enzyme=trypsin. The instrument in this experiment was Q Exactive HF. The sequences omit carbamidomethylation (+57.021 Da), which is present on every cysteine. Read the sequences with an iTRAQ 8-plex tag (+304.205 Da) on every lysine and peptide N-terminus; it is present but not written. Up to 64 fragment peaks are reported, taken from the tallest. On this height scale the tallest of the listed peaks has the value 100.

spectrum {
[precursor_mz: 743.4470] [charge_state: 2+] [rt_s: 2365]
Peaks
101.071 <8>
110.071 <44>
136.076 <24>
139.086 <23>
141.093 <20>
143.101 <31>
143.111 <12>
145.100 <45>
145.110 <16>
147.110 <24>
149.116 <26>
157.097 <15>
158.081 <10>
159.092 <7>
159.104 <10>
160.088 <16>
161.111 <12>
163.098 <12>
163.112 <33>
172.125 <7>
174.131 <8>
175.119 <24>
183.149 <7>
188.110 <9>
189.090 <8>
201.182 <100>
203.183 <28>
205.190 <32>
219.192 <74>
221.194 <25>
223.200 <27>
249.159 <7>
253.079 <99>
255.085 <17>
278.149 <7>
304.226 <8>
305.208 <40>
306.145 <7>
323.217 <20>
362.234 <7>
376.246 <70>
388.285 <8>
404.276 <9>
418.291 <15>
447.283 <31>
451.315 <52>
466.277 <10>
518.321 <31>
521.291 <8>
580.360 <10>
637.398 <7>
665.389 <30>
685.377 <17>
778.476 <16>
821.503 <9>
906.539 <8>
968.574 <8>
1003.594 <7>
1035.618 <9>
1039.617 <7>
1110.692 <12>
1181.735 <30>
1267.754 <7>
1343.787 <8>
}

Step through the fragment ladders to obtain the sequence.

The precursor's neutral mass is 1484.879 Da, given m/z 743.4470 and charge 2+.

From a start of water plus a proton (19.018), the y ions read from the C-terminal end:
y1 451.315: +432.297 = K(+304.21)
y2 580.360: +129.045 = E
y4 821.503: +241.143 = possibly L/I + Q
y5 968.574: +147.071 = F
y6 1039.617: +71.043 = A
Subtract the last y ion from the whole peptide (MH+): 446.27 = possibly A + A, after taking off the terminal +304.21

For the b series, read from the N-terminus and start from a proton (1.007):
b1 376.246: +375.239 = A with the terminal +304.21
b2 447.283: +71.037 = A
b3 518.321: +71.038 = A
b4 665.389: +147.068 = F
b5 778.476: +113.087 = L/I
b6 906.539: +128.063 = Q
Last b -> MH+ - H2O (whole peptide): 561.34 = possibly E + K(+304.21)

So the match is AAAFLQEK, and its mass works out to 1484.881 Da. Telling L from I takes more than these masses.

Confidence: 0.99
Ions assigned:
Q immonium: 101.071
b1: 376.246
b2: 447.283
y1: 451.315
b3: 518.321
y2: 580.360
a4: 637.398
b4: 665.389
b5: 778.476
y4: 821.503
b6: 906.539
y5: 968.574
y6: 1039.617